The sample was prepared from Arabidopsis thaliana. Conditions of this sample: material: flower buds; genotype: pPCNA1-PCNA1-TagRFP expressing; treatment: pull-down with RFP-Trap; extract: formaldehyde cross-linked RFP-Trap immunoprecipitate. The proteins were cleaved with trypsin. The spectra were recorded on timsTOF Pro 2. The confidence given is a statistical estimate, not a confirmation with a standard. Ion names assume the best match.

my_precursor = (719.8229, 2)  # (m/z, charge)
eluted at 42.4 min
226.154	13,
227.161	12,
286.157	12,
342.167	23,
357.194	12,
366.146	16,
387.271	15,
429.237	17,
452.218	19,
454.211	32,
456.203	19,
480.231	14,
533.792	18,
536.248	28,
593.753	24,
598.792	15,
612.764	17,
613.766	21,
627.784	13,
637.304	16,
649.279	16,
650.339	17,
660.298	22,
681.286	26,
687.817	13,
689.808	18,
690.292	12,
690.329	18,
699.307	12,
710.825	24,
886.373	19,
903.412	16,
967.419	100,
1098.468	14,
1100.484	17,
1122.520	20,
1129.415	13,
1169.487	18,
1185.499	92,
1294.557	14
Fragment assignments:
967.42  y9
1185.50  y11
454.21  b4-H2O
536.25  y5
710.83  prec-H2O^2+
886.37  b8-NH3
903.41  b8
1098.47  y10
226.15  a2
Likeliest peptide: (+26)-NLSMGM(ox)NLGNMSK
Reliability: very weak, 35%
Measured neutral mass: 1437.631 Da